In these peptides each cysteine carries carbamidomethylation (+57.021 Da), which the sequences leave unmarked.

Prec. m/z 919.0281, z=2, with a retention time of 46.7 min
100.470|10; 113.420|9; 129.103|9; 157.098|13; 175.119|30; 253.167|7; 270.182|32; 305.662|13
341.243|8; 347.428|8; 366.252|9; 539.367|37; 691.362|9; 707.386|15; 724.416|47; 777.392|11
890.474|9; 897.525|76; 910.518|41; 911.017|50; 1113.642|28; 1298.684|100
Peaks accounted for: 175.119 = y1 +R | 724.416 = y7 | 1298.684 = y12 | 157.098 = b1 +[Carbamyl]-I | 270.182 = b2 +L | 539.367 = b4 +IR | 1113.642 = b9 | 707.386 = y7-NH3 | 129.103 = a1 | 910.518 = precursor-NH3²⁺ | 911.017 = precursor-NH3²⁺ M+1
Top candidate: [Carbamyl]-ILIRPLYSNPPLNGAR
Match probability: 0.40
Observed mass: 1836.042 Da

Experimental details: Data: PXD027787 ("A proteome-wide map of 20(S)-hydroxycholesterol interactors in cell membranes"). Sample species: Mus musculus. Experimental condition: strain: NIH3T3; material: cell lysate; extract: biotinylated 20(S)-hydroxycholesterol probe pulldown. Digestion: trypsin. Tandem mass spectra were obtained by HCD.